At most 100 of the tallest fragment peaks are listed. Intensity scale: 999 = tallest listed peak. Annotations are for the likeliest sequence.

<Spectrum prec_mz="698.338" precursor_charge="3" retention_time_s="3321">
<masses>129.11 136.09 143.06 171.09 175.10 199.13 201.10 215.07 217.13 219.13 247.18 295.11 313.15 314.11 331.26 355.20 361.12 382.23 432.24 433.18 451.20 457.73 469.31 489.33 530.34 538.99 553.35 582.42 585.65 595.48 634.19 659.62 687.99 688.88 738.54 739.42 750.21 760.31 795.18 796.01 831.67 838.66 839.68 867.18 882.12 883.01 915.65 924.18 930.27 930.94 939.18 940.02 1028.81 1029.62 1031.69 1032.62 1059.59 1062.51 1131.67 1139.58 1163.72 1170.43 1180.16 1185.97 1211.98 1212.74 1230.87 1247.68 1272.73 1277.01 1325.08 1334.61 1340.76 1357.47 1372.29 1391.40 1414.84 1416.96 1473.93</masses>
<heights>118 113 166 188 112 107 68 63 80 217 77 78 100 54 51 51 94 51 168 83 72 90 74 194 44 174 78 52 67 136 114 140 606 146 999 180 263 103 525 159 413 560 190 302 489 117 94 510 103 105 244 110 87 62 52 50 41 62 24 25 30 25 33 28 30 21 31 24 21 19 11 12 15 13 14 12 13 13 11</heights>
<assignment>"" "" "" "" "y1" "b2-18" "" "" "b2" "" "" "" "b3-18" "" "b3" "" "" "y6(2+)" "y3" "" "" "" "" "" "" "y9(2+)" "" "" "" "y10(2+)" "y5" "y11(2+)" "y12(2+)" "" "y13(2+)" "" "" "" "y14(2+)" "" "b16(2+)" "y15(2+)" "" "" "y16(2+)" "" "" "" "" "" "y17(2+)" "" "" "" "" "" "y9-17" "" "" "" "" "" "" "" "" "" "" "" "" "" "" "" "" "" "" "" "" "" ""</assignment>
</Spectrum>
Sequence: ESNSSLTGQLAELESDRTR
Confidence in the match: 99%
Modifications: none
Molecular formula: C83H141N27O36
Calculated mass: 2092.0033 Da
Backbone bonds with an ion: 13 of 18
Source protein: Coiled-coil domain-containing protein 136 (Ccdc136, Q3TVA9)
Position in protein: 242-260

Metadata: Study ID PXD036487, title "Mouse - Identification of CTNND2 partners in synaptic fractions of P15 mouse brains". Organism of origin: Mus musculus. Sample details: strain: Swiss; material: brain synaptic membrane fraction; time: postnatal day 15. Proteins were digested with trypsin. Mass spectrometer Orbitrap Fusion, fragmentation HCD. Fragment tolerance: 0.5 m/z.